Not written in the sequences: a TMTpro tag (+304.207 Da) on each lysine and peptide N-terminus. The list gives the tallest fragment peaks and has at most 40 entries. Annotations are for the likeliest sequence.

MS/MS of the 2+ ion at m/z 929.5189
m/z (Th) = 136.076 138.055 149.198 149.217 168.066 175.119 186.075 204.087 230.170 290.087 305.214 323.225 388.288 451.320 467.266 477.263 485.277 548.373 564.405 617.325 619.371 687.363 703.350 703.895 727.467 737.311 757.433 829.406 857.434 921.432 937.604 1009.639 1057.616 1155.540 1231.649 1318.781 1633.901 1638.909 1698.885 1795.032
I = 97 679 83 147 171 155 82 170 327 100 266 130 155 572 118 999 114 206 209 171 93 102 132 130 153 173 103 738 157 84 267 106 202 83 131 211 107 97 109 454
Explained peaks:
mz,ion
451.320,y1 +K
564.405,y2 +L
727.467,y3 +Y
937.604,y5 +PL
477.263,b2 +GD
921.432,b6
857.434,b6-CH4SO
136.076,immonium Y
305.214,whole tag
Best hit: GDPEM[Oxidation]APLYLK, secure, 99%
Mods: oxidation on M5
Formula: C72[13C]14H138N14[15N]4O24S
Mass error: +1.6 ppm
Intensity explained: 33%
Protein match: E3 ubiquitin-protein ligase HECTD1 (Hectd1, Q69ZR2)

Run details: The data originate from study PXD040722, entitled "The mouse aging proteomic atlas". The origin of the sample is Mus musculus. The sample was digested using trypsin. Instrument: Orbitrap Fusion Lumos.